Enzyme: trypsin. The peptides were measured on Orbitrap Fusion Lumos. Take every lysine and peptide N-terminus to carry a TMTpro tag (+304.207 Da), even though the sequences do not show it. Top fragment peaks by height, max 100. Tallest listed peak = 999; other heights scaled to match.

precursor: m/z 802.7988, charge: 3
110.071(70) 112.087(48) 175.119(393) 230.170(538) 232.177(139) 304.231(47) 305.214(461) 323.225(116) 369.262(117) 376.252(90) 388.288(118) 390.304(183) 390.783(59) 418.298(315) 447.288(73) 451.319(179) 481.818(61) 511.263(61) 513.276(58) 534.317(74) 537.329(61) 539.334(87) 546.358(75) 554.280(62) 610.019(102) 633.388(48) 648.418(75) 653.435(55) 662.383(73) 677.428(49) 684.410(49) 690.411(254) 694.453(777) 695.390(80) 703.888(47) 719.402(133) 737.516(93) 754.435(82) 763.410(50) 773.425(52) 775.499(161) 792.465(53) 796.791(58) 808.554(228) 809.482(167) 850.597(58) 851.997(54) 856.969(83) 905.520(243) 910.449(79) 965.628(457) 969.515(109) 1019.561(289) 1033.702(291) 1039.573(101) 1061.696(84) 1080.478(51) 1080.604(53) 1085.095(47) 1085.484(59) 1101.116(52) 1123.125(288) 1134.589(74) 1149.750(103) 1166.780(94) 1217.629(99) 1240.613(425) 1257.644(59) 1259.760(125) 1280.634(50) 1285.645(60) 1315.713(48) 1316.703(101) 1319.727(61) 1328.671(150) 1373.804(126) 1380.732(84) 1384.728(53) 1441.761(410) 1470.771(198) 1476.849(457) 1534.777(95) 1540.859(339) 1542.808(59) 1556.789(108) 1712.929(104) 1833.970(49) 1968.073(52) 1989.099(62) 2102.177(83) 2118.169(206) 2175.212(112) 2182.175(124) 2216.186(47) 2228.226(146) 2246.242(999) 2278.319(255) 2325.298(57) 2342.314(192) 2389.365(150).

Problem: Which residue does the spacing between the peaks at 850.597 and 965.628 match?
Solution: Subtraction gives 115.031, which matches the residue mass of aspartate (D) (115.027).

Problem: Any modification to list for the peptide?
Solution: Yes, the peptide is modified: dioxidation on W6.

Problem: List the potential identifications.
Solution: IKDIAW[+31.9898]TEDSKR
P(correct): 0.90

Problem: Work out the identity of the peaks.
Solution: 112.087 = immonium R-NH3; 175.119 = y1; 305.214 = intact tag; 390.304 = a1; 418.298 = b1; 677.428 = y3-NH3; 684.410 = b6++; 694.453 = y3; 792.465 = y4-NH3; 796.791 = precursor-H2O+++; 809.482 = y4; 850.597 = b2; 856.969 = b9++; 965.628 = b3; 1039.573 = y6; 1061.696 = b4-NH3; 1149.750 = b5; 1240.613 = y7-NH3; 1257.644 = y7; 1328.671 = y8; 1441.761 = y9; 1556.789 = y10; 1712.929 = b9; 1989.099 = y11

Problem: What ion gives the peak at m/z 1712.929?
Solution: Ion: b9. m/z: 1712.929. Corresponds to the first 9 residues (IKDIAWTED), charge 1+.

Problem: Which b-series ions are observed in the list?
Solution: b1, b2, b3, b5, b6 and b9.

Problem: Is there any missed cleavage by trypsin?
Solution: The missed-cleavage count is 2, with no cut after K2 and K11.